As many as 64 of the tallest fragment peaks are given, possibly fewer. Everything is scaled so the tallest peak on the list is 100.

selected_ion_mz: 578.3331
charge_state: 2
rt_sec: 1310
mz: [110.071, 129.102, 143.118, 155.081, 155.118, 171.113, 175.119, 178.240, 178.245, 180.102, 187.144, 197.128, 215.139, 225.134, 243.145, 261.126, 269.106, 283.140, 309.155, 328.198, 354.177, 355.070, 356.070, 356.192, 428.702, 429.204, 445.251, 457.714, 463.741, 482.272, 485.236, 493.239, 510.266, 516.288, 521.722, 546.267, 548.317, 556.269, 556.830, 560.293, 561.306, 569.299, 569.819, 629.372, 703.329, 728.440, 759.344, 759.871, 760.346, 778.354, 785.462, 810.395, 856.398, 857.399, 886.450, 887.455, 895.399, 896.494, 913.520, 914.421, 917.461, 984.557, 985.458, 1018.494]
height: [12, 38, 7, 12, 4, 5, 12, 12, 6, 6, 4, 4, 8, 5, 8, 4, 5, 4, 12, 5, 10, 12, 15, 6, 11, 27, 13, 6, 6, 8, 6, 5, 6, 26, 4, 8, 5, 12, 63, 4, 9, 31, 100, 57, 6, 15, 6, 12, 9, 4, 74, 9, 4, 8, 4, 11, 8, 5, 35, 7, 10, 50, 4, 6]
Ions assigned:
569.819: precursor-NH3(2+)
785.462: y8
629.372: y6
984.557: y10
913.520: y9
516.288: y5
728.440: y7
445.251: y4
175.119: y1
354.177: b3-NH3
243.145: b2
482.272: b10-H2O(2+)
356.192: int. AQGV
510.266: b5-NH3
225.134: b2-H2O
896.494: y9-NH3
Call: [+43.0058]-KAQGVLAAQAR
Match confidence: 85%
PTMs: carbamylation on the N-terminus
Theoretical neutral mass: 1154.6520 Da
Precursor error: -0.3 ppm
Share of listed intensity explained: 47%
Bond coverage: 8 of 10
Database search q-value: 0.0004
Organism: Homo sapiens
Precursor neutral mass: 1154.652 Da
Residues the ladder does not order: A8-A10

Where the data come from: The sample was obtained from Homo sapiens. The sample: material: post mortem brain cortex. Proteins were cut into peptides with trypsin. MS/MS on Orbitrap Fusion Lumos, fragmentation by HCD.